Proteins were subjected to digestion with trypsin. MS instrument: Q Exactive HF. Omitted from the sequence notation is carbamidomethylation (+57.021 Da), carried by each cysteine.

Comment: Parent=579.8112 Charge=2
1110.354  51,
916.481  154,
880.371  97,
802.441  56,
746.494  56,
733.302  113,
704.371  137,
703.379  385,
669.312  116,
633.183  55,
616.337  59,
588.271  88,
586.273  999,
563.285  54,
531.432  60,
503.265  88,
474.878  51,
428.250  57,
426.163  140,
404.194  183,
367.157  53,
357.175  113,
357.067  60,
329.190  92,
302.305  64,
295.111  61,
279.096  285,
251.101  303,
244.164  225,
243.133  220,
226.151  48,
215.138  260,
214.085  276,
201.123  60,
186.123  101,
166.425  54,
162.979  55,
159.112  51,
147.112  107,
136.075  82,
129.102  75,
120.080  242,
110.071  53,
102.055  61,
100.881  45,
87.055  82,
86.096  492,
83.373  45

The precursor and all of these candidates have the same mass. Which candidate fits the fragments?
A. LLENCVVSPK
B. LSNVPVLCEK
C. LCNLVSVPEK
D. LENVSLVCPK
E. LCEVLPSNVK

The answer is D.

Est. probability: 0.99
Matched peaks:
immonium L/I: 86.096
y_6: 703.379
a_2: 215.138
y_2: 244.164
b_2: 243.133
y_3: 404.194
y_8: 916.481
b_3: 357.175
y_1: 147.112
y_4: 503.265
immonium N: 87.055
y_1-H2O: 129.102
immonium E: 102.055
y_5: 616.337
y_7: 802.441